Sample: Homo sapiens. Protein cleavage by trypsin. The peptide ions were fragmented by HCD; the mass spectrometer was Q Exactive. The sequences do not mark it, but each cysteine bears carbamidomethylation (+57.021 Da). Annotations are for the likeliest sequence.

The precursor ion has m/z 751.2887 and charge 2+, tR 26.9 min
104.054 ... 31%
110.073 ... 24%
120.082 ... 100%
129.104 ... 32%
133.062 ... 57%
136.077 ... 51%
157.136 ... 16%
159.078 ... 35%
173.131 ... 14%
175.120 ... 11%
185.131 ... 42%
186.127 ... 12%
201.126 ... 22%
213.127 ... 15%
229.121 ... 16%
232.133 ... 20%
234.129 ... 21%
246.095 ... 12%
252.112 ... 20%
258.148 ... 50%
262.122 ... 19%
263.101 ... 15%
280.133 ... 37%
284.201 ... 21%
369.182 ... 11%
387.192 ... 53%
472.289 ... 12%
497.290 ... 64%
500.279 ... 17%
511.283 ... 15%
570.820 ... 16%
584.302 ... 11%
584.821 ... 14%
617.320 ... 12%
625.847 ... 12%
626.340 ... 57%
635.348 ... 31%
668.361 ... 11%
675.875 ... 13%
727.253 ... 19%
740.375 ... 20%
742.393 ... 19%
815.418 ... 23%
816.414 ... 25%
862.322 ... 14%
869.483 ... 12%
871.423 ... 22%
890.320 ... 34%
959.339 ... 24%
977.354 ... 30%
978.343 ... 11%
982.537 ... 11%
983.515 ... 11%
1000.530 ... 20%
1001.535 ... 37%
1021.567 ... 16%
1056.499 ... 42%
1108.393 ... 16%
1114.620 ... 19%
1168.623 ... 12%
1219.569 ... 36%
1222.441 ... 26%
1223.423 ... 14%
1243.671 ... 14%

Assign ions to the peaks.
y_1 +N at 133.062; y_2 +F at 280.133; b_3 +GGH at 252.112; b_8 at 727.253; b_9 +Y at 890.320; b_10 +S at 977.354; b_11 +M at 1108.393; b_12 +N at 1222.441; y_2-H2O at 262.122; b_10-H2O at 959.339; a_9 at 862.322; M immonium at 104.054; H immonium at 110.073; F immonium at 120.082; Y immonium at 136.077

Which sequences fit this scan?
{"GGHMDDGGYSMNFN": 0.99}

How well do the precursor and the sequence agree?
Theory gives m/z 751.2772; the error is then +15.3 ppm.

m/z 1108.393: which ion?
The ion at m/z 1108.393 is b_11, corresponding to the first 11 residues (GGHMDDGGYSM), charge 1+.

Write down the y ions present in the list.
y1 and y2.

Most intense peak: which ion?
Ion F immonium is the peak at m/z 120.082: the immonium ion of phenylalanine.